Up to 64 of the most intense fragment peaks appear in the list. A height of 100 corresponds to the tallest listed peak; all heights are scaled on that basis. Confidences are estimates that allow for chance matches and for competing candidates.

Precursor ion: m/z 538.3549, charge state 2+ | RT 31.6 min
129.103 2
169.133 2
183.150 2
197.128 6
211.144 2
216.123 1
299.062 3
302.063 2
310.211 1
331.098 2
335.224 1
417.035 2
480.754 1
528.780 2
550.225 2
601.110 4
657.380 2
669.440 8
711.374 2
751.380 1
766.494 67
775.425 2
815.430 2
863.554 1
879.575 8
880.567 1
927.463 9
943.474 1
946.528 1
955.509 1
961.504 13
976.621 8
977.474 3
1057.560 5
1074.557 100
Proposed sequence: VPLPPKGRVL - 90%
Mods: none
Elemental formula: C51H90N14O11
Intensity explained: 38%
Cleavages seen: 4 of 9
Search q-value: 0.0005
Protein's organism: Homo sapiens
Explained peaks: 669.440 (y(6)), 335.224 (y(6) 2+), 766.494 (y(7)), 879.575 (y(8)), 976.621 (y(9)), 197.128 (b(2)), 310.211 (b(3)), 169.133 (a(2))

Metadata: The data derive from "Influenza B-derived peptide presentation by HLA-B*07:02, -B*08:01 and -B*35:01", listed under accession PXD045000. The sample was obtained from Homo sapiens. Sample details: strain: C1R.B*07:02; material: B-lymphoblastoid cells; genotype: transfected with HLA-B*07:02; treatment: uninfected; extract: HLA class I peptides immunopurified with W6/32 antibody; fraction: pool 5. Was there a digestion step? No, the peptides were measured without protease treatment. Spectra were acquired on Q Exactive.